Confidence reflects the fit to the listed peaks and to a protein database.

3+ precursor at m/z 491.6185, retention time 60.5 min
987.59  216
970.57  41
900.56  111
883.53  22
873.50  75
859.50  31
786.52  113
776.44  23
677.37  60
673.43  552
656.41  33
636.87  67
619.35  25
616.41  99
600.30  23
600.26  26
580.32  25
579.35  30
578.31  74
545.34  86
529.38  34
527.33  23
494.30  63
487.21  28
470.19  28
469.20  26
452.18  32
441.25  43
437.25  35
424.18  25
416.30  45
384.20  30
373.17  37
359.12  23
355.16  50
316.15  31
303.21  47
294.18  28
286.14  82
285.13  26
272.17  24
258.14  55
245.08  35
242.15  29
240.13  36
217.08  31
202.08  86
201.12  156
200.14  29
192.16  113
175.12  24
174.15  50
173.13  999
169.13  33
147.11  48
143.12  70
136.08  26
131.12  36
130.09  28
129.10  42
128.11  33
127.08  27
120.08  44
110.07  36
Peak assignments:
  173.13 a2
  673.43 y6
  987.59 y9
  201.12 b2
  786.52 y7
  900.56 y8
  616.41 y5
  202.08 internal SN
  286.14 internal LDG
  636.87 y12²⁺
  494.30 y9²⁺
  258.14 internal GIS
  355.16 b4-H2O
  147.11 y1
  303.21 y2
  416.30 y3
  129.10 y1-H2O
  970.57 y9-NH3
  373.17 b4
  240.13 internal GIS-H2O
  529.38 y4
  656.41 y6-NH3
  316.15 b3
  579.35 y11²⁺
  200.14 y3-NH3²⁺
  130.09 y1-NH3
  883.53 y8-NH3
Candidate: SLDGISNIGSIIRK
Reliability: 0.99
Mods: none | Error: -1.5 ppm | Explained intensity: 69% | Bonds covered: 12 of 13 | Protein: Phospholipid scramblase 4 (PLSCR4, Q9NRQ2) | Precursor neutral mass: 1471.834 Da | Order not fixed by the main ion series: S1-L2

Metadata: Sample organism: Homo sapiens. Experimental condition: clinical group: histologically normal; time: adult; material: spinal cord; extract: basic reversed-phase peptide fractionation; method: basic reversed-phase fractionation, LTQ Orbitrap Elite; fraction: 22. Digestion was done with trypsin. Peptide fragmentation: HCD.